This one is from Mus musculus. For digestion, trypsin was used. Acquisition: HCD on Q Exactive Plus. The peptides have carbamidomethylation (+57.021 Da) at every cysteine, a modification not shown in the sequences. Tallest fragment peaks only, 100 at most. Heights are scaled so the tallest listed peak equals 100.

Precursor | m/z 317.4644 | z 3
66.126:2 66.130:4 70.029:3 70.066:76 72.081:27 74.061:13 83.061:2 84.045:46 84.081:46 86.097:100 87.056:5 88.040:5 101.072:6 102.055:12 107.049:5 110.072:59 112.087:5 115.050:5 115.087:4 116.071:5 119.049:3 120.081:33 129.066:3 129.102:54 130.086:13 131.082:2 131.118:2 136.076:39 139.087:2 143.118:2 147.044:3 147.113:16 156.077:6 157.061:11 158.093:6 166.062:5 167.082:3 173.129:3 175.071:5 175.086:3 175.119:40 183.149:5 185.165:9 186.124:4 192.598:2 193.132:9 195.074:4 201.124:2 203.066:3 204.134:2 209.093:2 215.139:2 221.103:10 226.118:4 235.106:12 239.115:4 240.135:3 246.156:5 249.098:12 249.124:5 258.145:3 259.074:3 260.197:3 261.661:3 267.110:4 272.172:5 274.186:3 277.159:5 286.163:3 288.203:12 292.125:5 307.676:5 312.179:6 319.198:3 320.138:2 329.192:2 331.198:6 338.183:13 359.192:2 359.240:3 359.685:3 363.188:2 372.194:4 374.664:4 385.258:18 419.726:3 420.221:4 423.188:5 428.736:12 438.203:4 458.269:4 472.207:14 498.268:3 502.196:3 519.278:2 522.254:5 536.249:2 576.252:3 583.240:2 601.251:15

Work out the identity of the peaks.
175.119 y1 +R, 312.179 y2 +H, 472.207 y3 +C, 601.251 y4 +E, 374.664 y5 2+ +F, 203.066 b2 +SD, 158.093 y1-NH3, 583.240 y4-H2O, 292.125 y4-H2O 2+, 175.071 a2, 84.045 Imm-E-H2O, 88.040 Imm-D, 102.055 Imm-E, 110.072 Imm-H, 112.087 Imm-R-NH3, 120.081 Imm-F

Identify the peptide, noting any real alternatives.
SDFECHR
ID confidence: 99%

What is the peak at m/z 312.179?
Peak m/z 312.179 -> y2: the last 2 residues (HR), charge 1+.